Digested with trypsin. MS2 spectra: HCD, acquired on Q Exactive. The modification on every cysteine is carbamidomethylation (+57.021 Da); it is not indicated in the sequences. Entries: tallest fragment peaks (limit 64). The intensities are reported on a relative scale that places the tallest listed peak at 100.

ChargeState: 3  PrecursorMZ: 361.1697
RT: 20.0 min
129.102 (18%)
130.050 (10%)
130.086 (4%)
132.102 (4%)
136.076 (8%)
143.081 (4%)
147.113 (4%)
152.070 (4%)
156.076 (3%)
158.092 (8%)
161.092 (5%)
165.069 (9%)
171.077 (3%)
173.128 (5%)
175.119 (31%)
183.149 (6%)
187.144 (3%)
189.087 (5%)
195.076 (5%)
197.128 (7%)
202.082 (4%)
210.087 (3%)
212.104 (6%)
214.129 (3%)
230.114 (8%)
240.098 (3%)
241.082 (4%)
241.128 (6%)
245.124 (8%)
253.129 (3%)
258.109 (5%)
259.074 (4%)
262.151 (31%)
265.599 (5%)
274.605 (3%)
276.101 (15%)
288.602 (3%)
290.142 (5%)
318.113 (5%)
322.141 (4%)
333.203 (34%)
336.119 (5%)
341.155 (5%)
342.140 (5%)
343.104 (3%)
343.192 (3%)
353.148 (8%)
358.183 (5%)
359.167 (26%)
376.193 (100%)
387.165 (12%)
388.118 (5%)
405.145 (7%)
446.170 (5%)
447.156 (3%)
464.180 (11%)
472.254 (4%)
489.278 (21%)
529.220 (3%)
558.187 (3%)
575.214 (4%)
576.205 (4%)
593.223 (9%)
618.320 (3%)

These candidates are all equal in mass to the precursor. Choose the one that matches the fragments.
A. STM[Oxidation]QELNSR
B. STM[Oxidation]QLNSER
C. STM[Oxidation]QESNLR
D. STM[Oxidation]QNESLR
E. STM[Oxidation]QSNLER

Option A.

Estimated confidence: 0.99
Peak identities:
ion	m/z
y1	175.12
y2	262.15
y3	376.19
y4	489.28
y5	618.32
b2	189.09
b3	336.12
b4	464.18
b5	593.22
y1-NH3	158.09
y2-NH3	245.12
y3-H2O	358.18
y3-NH3	359.17
y4-NH3	472.25
b2-H2O	171.08
b3-H2O	318.11
b4-H2O	446.17
b4-NH3	447.16
b5-H2O	575.21
a2	161.09
int(NS)	202.08
int(QE-CO)	230.11
int(QE-H2O)	240.10
int(QE)	258.11
int(M[Oxidation]Q)	276.10
int(M[Oxidation]QE)	405.15